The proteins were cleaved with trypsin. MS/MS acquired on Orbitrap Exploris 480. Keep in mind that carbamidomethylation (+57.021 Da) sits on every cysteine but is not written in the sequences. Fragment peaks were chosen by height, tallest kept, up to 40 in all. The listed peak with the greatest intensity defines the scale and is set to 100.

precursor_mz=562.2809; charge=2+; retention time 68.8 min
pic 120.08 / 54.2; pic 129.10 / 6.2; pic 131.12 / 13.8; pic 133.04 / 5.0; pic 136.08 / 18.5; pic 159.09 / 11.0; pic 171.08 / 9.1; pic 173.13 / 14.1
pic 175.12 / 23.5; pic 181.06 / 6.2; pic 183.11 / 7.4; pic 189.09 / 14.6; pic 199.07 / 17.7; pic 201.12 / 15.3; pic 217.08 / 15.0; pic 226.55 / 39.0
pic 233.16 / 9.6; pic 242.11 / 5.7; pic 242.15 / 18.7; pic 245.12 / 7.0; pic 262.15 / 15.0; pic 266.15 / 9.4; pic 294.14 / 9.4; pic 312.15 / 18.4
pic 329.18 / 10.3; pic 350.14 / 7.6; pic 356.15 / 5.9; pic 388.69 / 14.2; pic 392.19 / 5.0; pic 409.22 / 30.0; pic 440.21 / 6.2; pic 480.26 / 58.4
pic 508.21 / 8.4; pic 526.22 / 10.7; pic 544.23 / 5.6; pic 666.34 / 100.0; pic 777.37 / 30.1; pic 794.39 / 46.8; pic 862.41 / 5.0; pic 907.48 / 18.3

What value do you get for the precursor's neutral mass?
It comes to 1122.547 Da, via (m/z − 1.00728) × 2.

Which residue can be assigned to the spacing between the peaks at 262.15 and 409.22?
The interval measures 147.07 and matches phenylalanine (F), residue mass 147.07.

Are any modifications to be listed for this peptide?
Negative.

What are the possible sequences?
ESLQWAFSR
Match probability: 99%

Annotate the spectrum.
mz,ion
120.08,immonium F
159.09,immonium W
173.13,internal-SL-CO
175.12,y1+
183.11,internal-SL-H2O
189.09,a2+
199.07,b2-H2O+
201.12,internal-SL
217.08,b2+
242.15,internal-LQ
245.12,y2-NH3+
262.15,y2+
312.15,b3-H2O+
388.69,y6-H2O++
392.19,y3-NH3+
409.22,y3+
440.21,b4-H2O+
480.26,y4+
666.34,y5+
777.37,y6-NH3+
794.39,y6+
862.41,b7+
907.48,y7+

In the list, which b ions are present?
b2 and b7.

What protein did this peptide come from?
Amidophosphoribosyltransferase (purF, A0ABX5QTJ0), residues 138 to 146.

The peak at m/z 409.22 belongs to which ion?
The peak at m/z 409.22 is y3+: the last 3 residues (FSR), charge 1+.